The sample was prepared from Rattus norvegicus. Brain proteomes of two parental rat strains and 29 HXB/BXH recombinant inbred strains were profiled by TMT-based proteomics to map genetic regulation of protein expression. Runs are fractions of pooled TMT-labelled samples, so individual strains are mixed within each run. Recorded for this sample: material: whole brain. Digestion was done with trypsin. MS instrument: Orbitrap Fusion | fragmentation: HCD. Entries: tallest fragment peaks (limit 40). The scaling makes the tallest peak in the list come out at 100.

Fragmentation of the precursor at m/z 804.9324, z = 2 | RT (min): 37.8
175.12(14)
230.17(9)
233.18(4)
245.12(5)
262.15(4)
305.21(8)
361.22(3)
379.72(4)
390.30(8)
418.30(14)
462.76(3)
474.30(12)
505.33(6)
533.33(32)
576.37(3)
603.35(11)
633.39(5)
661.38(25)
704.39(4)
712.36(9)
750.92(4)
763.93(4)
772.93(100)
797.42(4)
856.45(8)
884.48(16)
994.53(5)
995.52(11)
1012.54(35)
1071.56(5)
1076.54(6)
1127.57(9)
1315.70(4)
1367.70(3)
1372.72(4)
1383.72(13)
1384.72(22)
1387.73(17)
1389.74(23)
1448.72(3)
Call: (+304.21)-LDQPM(+15.99)TEIVSR [high]
Modifications: a TMTpro tag on the N-terminus and oxidation on M5; Calculated monoisotopic mass: 1607.8513 Da; Matched intensity: 67%; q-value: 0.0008; Measured neutral mass: 1607.850 Da
Annotated peaks:
  175.12 y1
  245.12 y2-NH3
  262.15 y2
  305.21 tag ion
  361.22 y3
  390.30 a1
  418.30 b1
  474.30 y4
  505.33 a2
  533.33 b2
  603.35 y5
  633.39 a3
  661.38 b3
  704.39 y6
  772.93 p-CH4SO++
  884.48 y8-CH4SO
  1012.54 y9-CH4SO
  1071.56 b7-CH4SO
  1076.54 y9
  1127.57 y10-CH4SO